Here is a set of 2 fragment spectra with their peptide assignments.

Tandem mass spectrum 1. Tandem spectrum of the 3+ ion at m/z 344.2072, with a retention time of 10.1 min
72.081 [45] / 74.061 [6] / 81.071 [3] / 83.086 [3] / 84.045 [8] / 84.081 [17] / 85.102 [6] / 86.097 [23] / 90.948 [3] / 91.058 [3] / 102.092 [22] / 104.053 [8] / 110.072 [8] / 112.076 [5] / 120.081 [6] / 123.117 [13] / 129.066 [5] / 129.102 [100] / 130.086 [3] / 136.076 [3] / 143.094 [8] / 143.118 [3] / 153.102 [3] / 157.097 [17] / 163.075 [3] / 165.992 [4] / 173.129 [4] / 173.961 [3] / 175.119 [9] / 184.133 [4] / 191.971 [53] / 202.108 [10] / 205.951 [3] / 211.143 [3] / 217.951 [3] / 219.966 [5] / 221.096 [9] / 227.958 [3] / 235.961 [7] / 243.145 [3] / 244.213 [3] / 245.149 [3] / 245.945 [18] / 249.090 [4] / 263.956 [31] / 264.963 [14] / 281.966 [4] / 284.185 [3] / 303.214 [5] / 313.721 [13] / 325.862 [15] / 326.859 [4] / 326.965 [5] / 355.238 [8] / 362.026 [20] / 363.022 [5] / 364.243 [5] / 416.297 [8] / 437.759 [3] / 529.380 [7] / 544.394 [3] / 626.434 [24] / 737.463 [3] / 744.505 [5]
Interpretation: GVM(ox)TPLIKR
Assignment confidence: almost certain, 99%
Alternatives: none found
Molecular formula: C45H83N13O12S; Protein's organism: Homo sapiens; Order taken from the database: G1-V2
Ion assignments: 175.119 is y1 +R; 303.214 is y2 +K; 416.297 is y3 +I; 529.380 is y4 +L; 626.434 is y5 +P; 313.721 is y5 2+; 364.243 is y6 2+ +T; 437.759 is y7 2+ +M(ox); 157.097 is b2 +GV; 355.238 is y6-H2O 2+; 129.102 is a2; 211.143 is internal PL; 221.096 is internal M(ox)T-CO; 249.090 is internal M(ox)T; 72.081 is imm(V); 74.061 is imm(T); 84.081 is imm(K-NH3); 86.097 is imm(L/I); 104.053 is imm(M)

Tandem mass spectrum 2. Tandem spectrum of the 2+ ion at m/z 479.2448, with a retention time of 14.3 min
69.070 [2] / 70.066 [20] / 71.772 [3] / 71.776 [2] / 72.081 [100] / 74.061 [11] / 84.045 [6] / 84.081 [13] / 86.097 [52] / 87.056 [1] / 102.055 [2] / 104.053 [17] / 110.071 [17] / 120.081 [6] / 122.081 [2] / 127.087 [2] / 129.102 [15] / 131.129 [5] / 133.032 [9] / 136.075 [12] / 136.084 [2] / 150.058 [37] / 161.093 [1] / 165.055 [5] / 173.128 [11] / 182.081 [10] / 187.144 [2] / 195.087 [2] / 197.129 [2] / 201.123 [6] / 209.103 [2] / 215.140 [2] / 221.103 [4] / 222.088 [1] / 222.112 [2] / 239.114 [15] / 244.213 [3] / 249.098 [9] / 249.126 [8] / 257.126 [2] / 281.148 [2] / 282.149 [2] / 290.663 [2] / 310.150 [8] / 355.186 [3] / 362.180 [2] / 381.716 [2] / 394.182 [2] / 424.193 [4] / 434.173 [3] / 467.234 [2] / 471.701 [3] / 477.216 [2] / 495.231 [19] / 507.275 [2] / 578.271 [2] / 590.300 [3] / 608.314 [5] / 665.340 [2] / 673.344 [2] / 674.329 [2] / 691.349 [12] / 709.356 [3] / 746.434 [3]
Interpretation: THANALTVM
Assignment confidence: almost certain, 99%
Alternatives: none found
Molecular formula: C40H68N12O13S; Order taken from the database: T1-H2
Ion assignments: 150.058 is y1 +M; 249.126 is y2 +V; 239.114 is b2 +TH; 310.150 is b3 +A; 424.193 is b4 +N; 495.231 is b5 +A; 608.314 is b6 +L; 709.356 is b7 +T; 355.186 is b7 2+; 221.103 is b2-H2O; 477.216 is b5-H2O; 590.300 is b6-H2O; 691.349 is b7-H2O; 74.061 is a1; 467.234 is a5; 173.128 is internal TV-CO; 187.144 is internal LT-CO; 197.129 is internal LT-H2O; 201.123 is internal TV; 209.103 is internal HA; 215.140 is internal LT; 257.126 is internal ANA; 394.182 is internal HANA; 72.081 is imm(V); 86.097 is imm(L/I); 87.056 is imm(N); 104.053 is imm(M); 110.071 is imm(H)

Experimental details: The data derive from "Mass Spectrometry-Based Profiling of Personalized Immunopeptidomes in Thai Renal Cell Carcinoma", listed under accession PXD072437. Sampled organism(s): Homo sapiens. Recorded for this sample: material: kidney tumour tissue; clinical group: renal cell carcinoma; extract: HLA class I immunopeptides (W6/32 immunoprecipitation); fraction: 2. Digestion enzyme: none used. Acquired on Q Exactive HF.